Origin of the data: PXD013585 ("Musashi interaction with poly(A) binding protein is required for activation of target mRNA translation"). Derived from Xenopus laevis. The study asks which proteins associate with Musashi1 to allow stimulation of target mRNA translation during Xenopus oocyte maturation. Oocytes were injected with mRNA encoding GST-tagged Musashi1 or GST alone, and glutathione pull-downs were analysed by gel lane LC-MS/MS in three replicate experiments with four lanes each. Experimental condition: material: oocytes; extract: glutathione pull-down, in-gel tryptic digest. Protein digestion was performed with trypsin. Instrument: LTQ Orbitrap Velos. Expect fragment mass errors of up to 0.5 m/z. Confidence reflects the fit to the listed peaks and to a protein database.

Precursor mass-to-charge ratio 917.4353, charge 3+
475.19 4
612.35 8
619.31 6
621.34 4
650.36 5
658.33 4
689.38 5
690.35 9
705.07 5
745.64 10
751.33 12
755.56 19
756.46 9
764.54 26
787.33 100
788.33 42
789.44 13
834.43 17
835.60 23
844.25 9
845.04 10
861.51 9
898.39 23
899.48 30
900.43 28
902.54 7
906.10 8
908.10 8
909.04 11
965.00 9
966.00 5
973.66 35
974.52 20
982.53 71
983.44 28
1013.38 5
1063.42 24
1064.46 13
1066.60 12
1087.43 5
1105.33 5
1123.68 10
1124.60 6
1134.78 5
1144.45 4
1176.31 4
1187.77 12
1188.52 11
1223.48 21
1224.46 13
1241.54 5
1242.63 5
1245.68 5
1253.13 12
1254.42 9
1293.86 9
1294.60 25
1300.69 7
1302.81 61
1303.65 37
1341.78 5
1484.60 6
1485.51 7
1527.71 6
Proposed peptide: AYHEQLTVADITNAC[Carbamidomethyl]FEPANQMVK, 0.75; else AYHEQLSVAEITNAC[Carbamidomethyl]FEPANQMVK, 0.25
Peaks accounted for (best match): 619.31 y5, 621.34 b11^2, 690.35 y6, 705.07 y12^2, 755.56 y13^2 or b14-H2O^2, 764.54 b14^2, 787.33 y7, 788.33 y7+i, 835.60 b15-H2O^2, 844.25 b15^2, 898.39 y8-H2O, 909.04 b16-H2O^2, 973.66 b17-H2O^2, 982.53 b17^2, 1013.38 b9, 1063.42 y9, 1064.46 y9+i, 1066.60 b19^2, 1123.68 b20^2, 1187.77 b21^2, 1223.48 y10, 1224.46 y10+i, 1241.54 b11, 1242.63 b11+i, 1253.13 b22^2, 1294.60 y11, 1302.81 b23^2, 1527.71 b14